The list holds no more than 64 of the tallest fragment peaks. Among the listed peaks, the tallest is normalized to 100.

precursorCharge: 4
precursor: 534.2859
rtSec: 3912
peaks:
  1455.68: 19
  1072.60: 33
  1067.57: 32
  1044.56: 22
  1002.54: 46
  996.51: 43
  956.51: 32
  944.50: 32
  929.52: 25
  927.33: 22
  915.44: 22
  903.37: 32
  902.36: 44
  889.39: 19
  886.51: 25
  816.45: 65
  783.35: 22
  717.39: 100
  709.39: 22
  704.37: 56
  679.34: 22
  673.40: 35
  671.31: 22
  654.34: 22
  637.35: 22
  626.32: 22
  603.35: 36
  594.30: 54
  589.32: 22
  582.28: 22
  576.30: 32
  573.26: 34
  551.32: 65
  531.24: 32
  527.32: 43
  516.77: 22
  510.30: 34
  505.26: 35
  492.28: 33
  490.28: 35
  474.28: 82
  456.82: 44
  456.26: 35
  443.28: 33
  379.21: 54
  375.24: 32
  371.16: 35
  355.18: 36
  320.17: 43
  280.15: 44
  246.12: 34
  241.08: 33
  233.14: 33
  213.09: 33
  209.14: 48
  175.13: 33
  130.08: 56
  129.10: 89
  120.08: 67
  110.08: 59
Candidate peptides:
  AAHVTNPEEIAGKVNEVLSR - probable
Modifications: none
Molecular formula: C91H152N28O31
Calculated mass: 2133.1178 Da
Backbone bonds with an ion: 8 of 19
Protein: Uncharacterized protein (Cgl1411, Q8NQM3)
Marked peaks: 375.24 y3, 379.21 b4, 492.28 y9-18^2+, 576.30 b6-18, 594.30 b6, 603.35 y5, 709.39 b14^2+, 717.39 y6, 816.45 y7, 996.51 y18^2+, 1067.57 parent^2+, 1072.60 y10

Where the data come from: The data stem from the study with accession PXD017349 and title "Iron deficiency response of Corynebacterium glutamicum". Species: Corynebacterium glutamicum ATCC 13032. Recorded for this sample: strain: ATCC 13032; genotype: wild type; material: cells; medium: glucose minimal medium; time: late exponential phase; treatment: regular iron; dose: 36 µM iron. The enzyme used for digestion was trypsin. Recorded on TripleTOF 6600.